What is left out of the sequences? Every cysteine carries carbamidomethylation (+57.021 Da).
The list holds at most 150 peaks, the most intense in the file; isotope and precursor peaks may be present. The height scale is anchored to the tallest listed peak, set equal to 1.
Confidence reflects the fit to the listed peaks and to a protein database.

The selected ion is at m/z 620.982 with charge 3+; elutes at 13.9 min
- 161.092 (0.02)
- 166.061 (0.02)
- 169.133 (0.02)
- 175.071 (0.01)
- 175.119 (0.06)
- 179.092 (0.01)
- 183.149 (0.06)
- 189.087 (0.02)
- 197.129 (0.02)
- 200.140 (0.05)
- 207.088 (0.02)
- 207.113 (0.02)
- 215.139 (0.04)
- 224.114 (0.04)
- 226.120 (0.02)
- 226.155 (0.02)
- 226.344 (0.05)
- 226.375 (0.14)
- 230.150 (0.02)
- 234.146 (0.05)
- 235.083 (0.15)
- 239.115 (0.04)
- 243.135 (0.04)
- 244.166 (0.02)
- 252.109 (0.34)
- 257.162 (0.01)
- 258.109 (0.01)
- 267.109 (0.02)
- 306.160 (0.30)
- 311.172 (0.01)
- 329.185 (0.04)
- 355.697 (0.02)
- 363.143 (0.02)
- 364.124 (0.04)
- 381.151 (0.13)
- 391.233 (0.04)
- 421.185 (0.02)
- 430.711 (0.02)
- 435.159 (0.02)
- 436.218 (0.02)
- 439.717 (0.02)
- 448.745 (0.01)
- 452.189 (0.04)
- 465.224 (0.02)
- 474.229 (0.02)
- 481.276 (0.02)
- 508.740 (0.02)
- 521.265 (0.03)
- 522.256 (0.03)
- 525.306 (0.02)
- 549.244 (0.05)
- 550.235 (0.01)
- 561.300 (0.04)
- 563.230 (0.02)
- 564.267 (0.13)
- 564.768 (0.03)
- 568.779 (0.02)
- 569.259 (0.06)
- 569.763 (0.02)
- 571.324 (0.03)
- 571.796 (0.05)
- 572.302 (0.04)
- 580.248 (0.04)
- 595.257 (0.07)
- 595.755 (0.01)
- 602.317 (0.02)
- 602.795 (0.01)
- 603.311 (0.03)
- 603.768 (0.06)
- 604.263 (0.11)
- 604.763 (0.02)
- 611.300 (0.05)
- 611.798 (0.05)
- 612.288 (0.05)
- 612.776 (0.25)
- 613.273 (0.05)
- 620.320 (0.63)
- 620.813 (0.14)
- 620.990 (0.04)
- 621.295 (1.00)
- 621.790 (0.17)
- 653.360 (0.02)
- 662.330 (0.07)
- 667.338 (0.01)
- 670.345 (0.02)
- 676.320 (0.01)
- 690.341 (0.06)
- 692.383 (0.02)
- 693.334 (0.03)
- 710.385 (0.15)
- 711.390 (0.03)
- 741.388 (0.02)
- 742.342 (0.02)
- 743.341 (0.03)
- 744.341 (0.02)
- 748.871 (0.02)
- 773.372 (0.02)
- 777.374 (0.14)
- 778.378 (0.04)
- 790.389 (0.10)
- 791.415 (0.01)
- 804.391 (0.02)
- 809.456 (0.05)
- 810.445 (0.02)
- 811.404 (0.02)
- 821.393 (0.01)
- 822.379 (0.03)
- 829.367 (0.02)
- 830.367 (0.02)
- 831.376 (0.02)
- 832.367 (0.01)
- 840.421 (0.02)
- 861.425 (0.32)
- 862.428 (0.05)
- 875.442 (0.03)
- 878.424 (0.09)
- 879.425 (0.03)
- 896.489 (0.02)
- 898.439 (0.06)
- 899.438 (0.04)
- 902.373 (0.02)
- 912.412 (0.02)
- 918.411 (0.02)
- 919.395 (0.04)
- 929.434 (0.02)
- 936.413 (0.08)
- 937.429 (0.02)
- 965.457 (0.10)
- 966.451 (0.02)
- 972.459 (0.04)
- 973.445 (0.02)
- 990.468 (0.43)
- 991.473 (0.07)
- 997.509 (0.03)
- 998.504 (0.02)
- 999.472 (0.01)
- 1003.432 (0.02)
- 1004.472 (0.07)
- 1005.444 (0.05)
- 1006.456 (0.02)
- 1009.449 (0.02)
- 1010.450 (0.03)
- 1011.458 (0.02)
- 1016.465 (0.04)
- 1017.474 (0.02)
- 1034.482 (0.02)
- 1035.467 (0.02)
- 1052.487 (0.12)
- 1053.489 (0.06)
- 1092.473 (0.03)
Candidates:
* AKEPVGAGVSSTSENNVSK - 99%
Calculated mass: 1859.9225 Da; Bond coverage: 12 of 18; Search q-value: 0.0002
Assignments:
200.14	b2+
234.15	y2+
311.17	b3-H2O+
329.19	b3+
355.70	b8++
430.71	y8-H2O++
439.72	y8++
448.75	b10++
474.23	y9-H2O++
525.31	b5+
561.30	y5+
653.36	b7+
690.34	y6+
692.38	b8-H2O+
710.39	b8+
711.39	b8+ isotope
777.37	y7+
778.38	y7+ isotope
809.46	b9+
878.42	y8+
879.43	y8+ isotope
896.49	b10+
965.46	y9+
1034.48	y10-H2O+
1035.47	y10-NH3+
1052.49	y10+
1053.49	y10+ isotope
Probable second peptide in the scan: NHEAQIQDMR, charge 2, m/z 621.29; its peaks: y1+ 175.12, b2+ 252.11, y2+ 306.16, b3+ 381.15, y3+ 421.19, b4+ 452.19, y4+ 549.24, b5+ 580.25, y5+ 662.33, b6+ 693.33, y6+ 790.39, b7+ 821.39, y7+ 861.43, y8+ 990.47

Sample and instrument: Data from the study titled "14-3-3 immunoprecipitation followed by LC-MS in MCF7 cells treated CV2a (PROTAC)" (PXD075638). The sample under study is from Homo sapiens. The study tests whether a molecular glue-based PROTAC (CV2a), linking a 14-3-3/ERα stabilizer to a VHL ligand, stabilizes the 14-3-3/ERα complex in cells. MCF7 cells were treated with vehicle (DMSO) or 10 µM CV2a for 6 or 24 h, and endogenous 14-3-3 was immunoprecipitated and its interactors were profiled by label-free LC-MS/MS. Conditions of this sample: strain: MCF7; material: cells; extract: pan-14-3-3 immunoprecipitation. Cleaved with trypsin. MS instrument: Orbitrap Exploris 480 | fragmentation: HCD.